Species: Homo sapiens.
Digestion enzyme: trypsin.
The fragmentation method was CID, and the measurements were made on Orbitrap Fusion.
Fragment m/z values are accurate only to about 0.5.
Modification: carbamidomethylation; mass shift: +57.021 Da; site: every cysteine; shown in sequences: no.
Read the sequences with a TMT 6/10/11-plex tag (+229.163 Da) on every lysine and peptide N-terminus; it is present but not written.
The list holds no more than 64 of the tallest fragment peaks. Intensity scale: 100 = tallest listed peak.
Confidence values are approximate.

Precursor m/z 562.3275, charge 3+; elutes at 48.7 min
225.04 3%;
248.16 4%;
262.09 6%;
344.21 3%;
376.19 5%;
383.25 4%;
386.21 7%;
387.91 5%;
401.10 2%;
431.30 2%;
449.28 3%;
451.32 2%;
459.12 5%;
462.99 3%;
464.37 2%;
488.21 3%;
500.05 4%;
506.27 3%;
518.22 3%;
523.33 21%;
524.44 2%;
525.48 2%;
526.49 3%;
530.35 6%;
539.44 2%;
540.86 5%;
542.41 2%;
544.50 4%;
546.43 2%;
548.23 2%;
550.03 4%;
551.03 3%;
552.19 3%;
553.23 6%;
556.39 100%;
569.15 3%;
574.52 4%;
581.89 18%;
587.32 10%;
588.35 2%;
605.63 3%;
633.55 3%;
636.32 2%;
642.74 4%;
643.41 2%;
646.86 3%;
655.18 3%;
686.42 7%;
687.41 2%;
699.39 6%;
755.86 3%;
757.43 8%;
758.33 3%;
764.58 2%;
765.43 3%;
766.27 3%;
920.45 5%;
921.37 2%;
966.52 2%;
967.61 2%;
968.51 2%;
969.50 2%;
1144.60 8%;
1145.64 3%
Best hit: RHP(ox)EYAVSVLLR
Assignment confidence: probable, 90%
Modified residues: oxidation on P3 | Error: -1.0 ppm | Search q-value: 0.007 | Order taken from the database: S8-L10
Labelled peaks: 386.21 = b1, 506.27 = b2-NH3, 523.33 = b2, 524.44 = b2 isotope, 556.39 = precursor-H2O+++, 581.89 = y10++, 587.32 = y5, 588.35 = y5 isotope, 636.32 = b3, 686.42 = y6, 687.41 = y6 isotope, 699.39 = b10++, 755.86 = b11++, 757.43 = y7, 758.33 = y7 isotope, 765.43 = b4, 920.45 = y8, 921.37 = y8 isotope, 1144.60 = y10-H2O, 1145.64 = y10-H2O isotope